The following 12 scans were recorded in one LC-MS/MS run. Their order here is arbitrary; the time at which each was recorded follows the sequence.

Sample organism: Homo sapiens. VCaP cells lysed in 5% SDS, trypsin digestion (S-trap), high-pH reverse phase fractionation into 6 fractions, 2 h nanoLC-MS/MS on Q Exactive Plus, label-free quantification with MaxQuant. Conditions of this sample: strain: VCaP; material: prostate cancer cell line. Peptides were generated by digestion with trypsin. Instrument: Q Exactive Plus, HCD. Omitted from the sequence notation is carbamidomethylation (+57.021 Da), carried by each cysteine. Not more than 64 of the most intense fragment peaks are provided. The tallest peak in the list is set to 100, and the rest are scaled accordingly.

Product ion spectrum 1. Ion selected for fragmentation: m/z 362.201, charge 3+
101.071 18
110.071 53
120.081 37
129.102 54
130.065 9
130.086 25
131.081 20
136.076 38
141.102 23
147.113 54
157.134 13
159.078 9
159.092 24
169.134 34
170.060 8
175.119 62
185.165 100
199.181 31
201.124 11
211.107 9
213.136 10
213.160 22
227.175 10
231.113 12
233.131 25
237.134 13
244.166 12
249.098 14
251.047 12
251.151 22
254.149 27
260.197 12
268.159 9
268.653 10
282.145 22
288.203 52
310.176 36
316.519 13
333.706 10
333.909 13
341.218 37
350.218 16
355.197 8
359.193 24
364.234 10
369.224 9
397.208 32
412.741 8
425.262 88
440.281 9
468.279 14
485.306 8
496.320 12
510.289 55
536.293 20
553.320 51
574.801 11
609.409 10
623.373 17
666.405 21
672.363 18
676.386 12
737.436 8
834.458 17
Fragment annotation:
175.119 → y1
288.203 → y2
425.262 → y3
213.136 → y3^2+
553.320 → y4
666.405 → y5
333.706 → y5^2+
737.436 → y6
369.224 → y6^2+
412.741 → y7^2+
536.293 → y4-NH3
268.653 → y4-NH3^2+
355.197 → b4-CH4SO
468.279 → b5-CH4SO
233.131 → a2
101.071 → Imm-Q
110.071 → Imm-H
ID: M[+15.9949]LSALQHLR
Estimated probability: 0.99
Alternative assignments: n/a
Retention time: 42.9 min

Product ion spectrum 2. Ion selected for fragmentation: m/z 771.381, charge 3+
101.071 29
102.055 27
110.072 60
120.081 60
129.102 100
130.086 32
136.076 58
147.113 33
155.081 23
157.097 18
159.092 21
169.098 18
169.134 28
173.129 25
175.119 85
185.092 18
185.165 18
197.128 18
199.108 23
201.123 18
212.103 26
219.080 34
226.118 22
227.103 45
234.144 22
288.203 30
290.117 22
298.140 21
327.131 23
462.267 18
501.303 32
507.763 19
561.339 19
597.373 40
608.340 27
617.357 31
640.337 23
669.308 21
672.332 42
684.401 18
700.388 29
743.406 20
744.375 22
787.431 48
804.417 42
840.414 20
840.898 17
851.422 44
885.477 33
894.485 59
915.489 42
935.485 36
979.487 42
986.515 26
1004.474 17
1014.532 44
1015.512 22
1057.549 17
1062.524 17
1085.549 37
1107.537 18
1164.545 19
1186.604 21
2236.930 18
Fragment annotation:
175.119 → y1
288.203 → y2
617.357 → y5
851.422 → y7
979.487 → y8
597.373 → b5
684.401 → b6
885.477 → b8
1014.532 → b9
507.763 → b9^2+
1085.549 → b10
1186.604 → b11
787.431 → y7-CH4SO
915.489 → y8-CH4SO
1062.524 → y9-CH4SO
101.071 → Imm-Q
102.055 → Imm-E
ID: LRDVLSSNEATM[+15.9949]QSM[+15.9949]ESLLR
Estimated probability: 0.99
Alternative assignments: n/a
Retention time: 55.4 min

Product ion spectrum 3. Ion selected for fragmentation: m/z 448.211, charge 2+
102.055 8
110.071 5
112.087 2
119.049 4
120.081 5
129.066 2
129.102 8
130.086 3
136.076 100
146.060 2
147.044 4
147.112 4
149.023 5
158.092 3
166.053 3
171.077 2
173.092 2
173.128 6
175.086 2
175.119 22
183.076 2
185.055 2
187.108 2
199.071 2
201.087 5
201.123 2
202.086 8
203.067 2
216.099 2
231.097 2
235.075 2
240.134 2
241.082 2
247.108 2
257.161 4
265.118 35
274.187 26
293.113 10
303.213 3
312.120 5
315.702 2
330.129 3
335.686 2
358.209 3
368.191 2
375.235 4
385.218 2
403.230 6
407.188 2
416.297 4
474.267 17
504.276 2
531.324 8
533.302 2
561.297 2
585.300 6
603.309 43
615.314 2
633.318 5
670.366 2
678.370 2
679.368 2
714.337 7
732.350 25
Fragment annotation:
175.119 → y1
274.187 → y2
403.230 → y3
474.267 → y4
603.309 → y5
732.350 → y6
293.113 → b2
158.092 → y1-NH3
257.161 → y2-NH3
385.218 → y3-H2O
585.300 → y5-H2O
714.337 → y6-H2O
265.118 → a2
173.092 → internal EA-CO
183.076 → internal EA-H2O
201.087 → internal EA
312.120 → internal EEA-H2O
330.129 → internal EEA
102.055 → Imm-E
112.087 → Imm-R-NH3
136.076 → Imm-Y
ID: YEEAEVR
Estimated probability: 0.99
Alternative assignments: n/a
Retention time: 25.1 min

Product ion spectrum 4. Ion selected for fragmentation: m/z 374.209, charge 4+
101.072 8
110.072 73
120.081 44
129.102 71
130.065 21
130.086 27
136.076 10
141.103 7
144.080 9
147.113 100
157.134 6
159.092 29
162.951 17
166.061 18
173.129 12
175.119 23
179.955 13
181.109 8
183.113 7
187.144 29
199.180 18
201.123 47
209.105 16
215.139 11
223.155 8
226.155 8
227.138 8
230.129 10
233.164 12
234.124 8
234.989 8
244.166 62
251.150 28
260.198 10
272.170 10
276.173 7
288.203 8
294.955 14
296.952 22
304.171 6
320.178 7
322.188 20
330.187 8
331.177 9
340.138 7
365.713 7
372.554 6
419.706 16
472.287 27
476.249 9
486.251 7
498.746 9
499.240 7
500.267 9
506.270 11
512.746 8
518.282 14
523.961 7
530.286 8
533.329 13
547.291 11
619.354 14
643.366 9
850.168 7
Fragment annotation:
147.113 → y1
244.166 → y2
272.170 → y4^2+
251.150 → b2
322.188 → b3
643.366 → b6
476.249 → b9^2+
129.102 → y1-H2O
130.086 → y1-NH3
226.155 → y2-H2O
227.138 → y2-NH3
223.155 → a2
110.072 → Imm-H
159.092 → Imm-W
ID: IHAIHAHNGWIPK
Estimated probability: 0.99
Alternative assignments: n/a
Retention time: 35.3 min

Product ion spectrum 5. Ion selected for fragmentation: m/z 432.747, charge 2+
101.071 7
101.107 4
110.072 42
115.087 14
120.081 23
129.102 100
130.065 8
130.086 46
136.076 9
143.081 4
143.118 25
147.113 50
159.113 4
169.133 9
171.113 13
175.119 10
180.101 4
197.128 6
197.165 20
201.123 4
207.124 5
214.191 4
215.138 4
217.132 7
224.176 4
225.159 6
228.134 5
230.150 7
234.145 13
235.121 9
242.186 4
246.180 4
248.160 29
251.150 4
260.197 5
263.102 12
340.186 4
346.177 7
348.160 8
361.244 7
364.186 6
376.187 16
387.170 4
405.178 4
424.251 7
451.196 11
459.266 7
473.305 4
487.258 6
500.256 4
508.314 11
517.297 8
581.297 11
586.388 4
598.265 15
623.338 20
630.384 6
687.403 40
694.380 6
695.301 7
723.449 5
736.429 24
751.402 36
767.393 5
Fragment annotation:
147.113 → y1
234.145 → y2
581.297 → y5
694.380 → y6
751.402 → y7
171.113 → b2
129.102 → y1-H2O
130.086 → y1-NH3
517.297 → y5-CH4SO
630.384 → y6-CH4SO
687.403 → y7-CH4SO
500.256 → b5-H2O
143.118 → a2
348.160 → internal LM[+15.9949]S
405.178 → internal GLM[+15.9949]S
101.107 → Imm-K
ID: IGLM[+15.9949]SLSK
Estimated probability: 0.99
Alternative assignments: n/a
Probable second peptide in the scan: KIDFLTK/2 at m/z 432.76, with b2 242.186, y2 248.160, y3 361.244, y4 508.314, y5 623.338, y6 736.429
Retention time: 47.4 min

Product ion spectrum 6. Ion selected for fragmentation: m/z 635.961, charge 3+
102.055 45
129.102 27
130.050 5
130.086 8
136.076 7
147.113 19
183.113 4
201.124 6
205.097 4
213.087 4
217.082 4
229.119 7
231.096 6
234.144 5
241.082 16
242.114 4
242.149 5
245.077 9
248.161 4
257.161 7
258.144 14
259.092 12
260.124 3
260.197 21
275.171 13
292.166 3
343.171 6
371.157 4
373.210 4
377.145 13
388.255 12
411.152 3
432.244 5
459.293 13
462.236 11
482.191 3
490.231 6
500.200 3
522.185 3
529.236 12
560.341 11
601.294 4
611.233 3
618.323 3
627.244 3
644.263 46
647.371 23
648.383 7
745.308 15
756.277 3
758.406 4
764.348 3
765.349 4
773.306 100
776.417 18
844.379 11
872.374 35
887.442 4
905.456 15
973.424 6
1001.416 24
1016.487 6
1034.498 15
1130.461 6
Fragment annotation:
147.113 → y1
275.171 → y2
388.255 → y3
459.293 → y4
560.341 → y5
647.371 → y6
776.417 → y7
905.456 → y8
1034.498 → y9
343.171 → b3
529.236 → b5
644.263 → b6
773.306 → b7
872.374 → b8
1001.416 → b9
1130.461 → b10
129.102 → y1-H2O
130.086 → y1-NH3
257.161 → y2-H2O
258.144 → y2-NH3
758.406 → y7-H2O
887.442 → y8-H2O
1016.487 → y9-H2O
756.277 → b7-NH3
745.308 → a7
844.379 → a8
973.424 → a9
201.124 → internal EV-CO
217.082 → internal ES
229.119 → internal EV
231.096 → internal EE-CO
241.082 → internal EE-H2O
242.114 → internal STA-H2O
242.149 → internal LQ
245.077 → internal ED
259.092 → internal EE
260.124 → internal STA
373.210 → internal STAL
102.055 → Imm-E
ID: RGEGEDEVEEESTALQK
Estimated probability: 0.99
Alternative assignments: n/a
Retention time: 40.5 min

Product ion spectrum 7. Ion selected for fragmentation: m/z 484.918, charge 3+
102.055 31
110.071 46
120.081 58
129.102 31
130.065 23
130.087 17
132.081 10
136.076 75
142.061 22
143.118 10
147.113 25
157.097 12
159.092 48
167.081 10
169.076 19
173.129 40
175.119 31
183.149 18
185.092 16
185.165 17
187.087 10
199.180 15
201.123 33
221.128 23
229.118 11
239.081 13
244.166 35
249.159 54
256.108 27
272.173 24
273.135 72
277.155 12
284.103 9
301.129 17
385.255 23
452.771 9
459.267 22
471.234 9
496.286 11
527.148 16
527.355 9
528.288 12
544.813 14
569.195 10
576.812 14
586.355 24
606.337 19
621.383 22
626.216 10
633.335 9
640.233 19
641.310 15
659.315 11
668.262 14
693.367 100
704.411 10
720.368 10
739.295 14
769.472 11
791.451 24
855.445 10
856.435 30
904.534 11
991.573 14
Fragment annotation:
175.119 → y1
272.173 → y2
385.255 → y3
621.383 → y5
855.445 → y7
528.288 → y9^2+
576.812 → y10^2+
301.129 → b2
791.451 → y7-CH4SO
904.534 → y8-CH4SO
991.573 → y9-CH4SO
496.286 → y9-CH4SO^2+
544.813 → y10-CH4SO^2+
284.103 → b2-NH3
273.135 → a2
110.071 → Imm-H
159.092 → Imm-W
ID: NWPSLSM[+15.9949]HVLPR
Estimated probability: 0.99
Alternative assignments: n/a
Retention time: 59.8 min

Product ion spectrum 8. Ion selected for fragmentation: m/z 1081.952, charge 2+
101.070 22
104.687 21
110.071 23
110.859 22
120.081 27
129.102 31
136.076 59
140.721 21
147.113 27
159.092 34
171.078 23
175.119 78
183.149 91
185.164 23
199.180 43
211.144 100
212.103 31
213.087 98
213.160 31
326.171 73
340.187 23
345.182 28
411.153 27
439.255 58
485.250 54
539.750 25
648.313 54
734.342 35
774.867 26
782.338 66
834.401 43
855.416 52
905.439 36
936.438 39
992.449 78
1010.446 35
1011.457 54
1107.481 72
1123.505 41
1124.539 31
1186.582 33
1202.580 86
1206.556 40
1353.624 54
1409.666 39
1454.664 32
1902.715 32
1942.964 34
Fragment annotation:
175.119 → y1
485.250 → y3
648.313 → y4
834.401 → y5
905.439 → y6
992.449 → y7
1107.481 → y8
1206.556 → y9
1353.624 → y10
1454.664 → y11
213.087 → b2-H2O
120.081 → Imm-F
136.076 → Imm-Y
159.092 → Imm-W
ID: ETDTM[+15.9949]DTFVDSAWYYFR
Estimated probability: 0.99
Alternative assignments: n/a
Retention time: 88.7 min

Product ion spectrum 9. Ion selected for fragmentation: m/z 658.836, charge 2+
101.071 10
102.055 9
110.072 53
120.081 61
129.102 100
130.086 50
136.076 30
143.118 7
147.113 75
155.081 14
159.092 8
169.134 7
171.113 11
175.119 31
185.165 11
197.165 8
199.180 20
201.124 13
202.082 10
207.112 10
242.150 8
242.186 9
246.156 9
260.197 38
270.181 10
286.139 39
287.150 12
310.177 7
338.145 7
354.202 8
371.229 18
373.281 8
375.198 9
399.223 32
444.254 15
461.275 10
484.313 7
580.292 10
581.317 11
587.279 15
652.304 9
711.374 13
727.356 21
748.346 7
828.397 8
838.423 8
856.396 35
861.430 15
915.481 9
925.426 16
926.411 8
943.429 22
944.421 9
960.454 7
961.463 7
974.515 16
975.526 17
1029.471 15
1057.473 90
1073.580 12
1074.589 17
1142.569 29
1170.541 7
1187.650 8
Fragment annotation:
147.113 → y1
260.197 → y2
461.275 → y4
580.292 → b4
727.356 → b5
856.396 → b6
943.429 → b7
1057.473 → b8
129.102 → y1-H2O
130.086 → y1-NH3
242.186 → y2-H2O
287.150 → b2-NH3
925.426 → b7-H2O
926.411 → b7-NH3
102.055 → Imm-E
120.081 → Imm-F
ID: FREFFESNIK
Estimated probability: 0.99
Alternative assignments: n/a
Retention time: 55.1 min

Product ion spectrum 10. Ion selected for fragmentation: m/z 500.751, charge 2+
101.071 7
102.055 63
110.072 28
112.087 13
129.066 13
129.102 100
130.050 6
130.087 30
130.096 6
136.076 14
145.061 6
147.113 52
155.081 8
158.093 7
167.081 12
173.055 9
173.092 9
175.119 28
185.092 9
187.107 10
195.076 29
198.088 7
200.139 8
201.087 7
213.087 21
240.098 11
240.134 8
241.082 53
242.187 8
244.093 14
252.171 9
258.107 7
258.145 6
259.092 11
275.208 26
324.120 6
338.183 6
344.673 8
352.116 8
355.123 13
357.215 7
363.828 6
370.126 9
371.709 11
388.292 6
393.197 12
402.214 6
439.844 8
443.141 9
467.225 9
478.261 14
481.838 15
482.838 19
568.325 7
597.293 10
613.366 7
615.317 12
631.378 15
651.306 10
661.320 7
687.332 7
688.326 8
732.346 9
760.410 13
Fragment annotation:
147.113 → y1
275.208 → y2
388.292 → y3
631.378 → y5
241.082 → b2
370.126 → b3
129.102 → y1-H2O
130.087 → y1-NH3
613.366 → y5-H2O
371.709 → y6-H2O^2+
352.116 → b3-H2O
213.087 → a2
101.071 → Imm-Q
102.055 → Imm-E
ID: [-17.0265]-QEEENIKK
Estimated probability: 0.99
Alternative assignments: n/a
Retention time: 22.1 min

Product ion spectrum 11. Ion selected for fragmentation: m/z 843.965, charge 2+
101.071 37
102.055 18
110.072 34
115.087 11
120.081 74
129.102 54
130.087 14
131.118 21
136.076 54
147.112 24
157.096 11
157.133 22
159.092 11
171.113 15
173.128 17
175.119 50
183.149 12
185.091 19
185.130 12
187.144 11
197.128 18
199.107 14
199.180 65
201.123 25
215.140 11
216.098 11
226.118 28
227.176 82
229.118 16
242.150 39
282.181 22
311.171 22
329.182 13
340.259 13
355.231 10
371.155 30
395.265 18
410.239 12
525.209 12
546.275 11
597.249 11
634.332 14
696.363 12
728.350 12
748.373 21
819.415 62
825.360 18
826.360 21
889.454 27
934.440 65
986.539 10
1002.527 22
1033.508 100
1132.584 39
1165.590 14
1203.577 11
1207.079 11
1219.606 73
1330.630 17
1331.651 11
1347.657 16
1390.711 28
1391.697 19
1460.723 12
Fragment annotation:
175.119 → y1
634.332 → y5
748.373 → y6
819.415 → y7
934.440 → y8
1033.508 → y9
1132.584 → y10
1219.606 → y11
1347.657 → y12
227.176 → b2
340.259 → b3
1330.630 → y12-NH3
199.180 → a2
311.171 → internal LQS-H2O
329.182 → internal LQS
355.231 → internal LLQ
101.071 → Imm-Q
ID: LLLQSVVDANMNTLR
Estimated probability: 0.99
Alternative assignments: n/a
Retention time: 81.7 min

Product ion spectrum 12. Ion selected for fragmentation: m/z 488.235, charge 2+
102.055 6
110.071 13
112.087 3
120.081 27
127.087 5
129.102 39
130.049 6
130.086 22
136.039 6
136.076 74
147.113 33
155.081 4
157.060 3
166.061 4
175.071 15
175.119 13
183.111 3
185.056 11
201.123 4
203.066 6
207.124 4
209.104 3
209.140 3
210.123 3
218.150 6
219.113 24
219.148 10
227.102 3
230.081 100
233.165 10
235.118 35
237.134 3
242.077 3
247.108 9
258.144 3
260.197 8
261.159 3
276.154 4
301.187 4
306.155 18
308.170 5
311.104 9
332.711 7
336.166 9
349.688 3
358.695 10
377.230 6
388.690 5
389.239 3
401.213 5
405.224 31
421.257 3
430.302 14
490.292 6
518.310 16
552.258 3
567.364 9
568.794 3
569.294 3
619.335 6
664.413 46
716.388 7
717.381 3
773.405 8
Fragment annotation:
147.113 → y1
276.154 → y2
389.239 → y3
490.292 → y4
619.335 → y5
716.388 → y6
358.695 → y6^2+
773.405 → y7
203.066 → b2
129.102 → y1-H2O
130.086 → y1-NH3
258.144 → y2-H2O
237.134 → y4-NH3^2+
349.688 → y6-H2O^2+
185.056 → b2-H2O
242.077 → b3-H2O
175.071 → a2
102.055 → Imm-E
ID: DSGPETLEK
Estimated probability: 0.99
Alternative assignments: n/a
Retention time: 28.7 min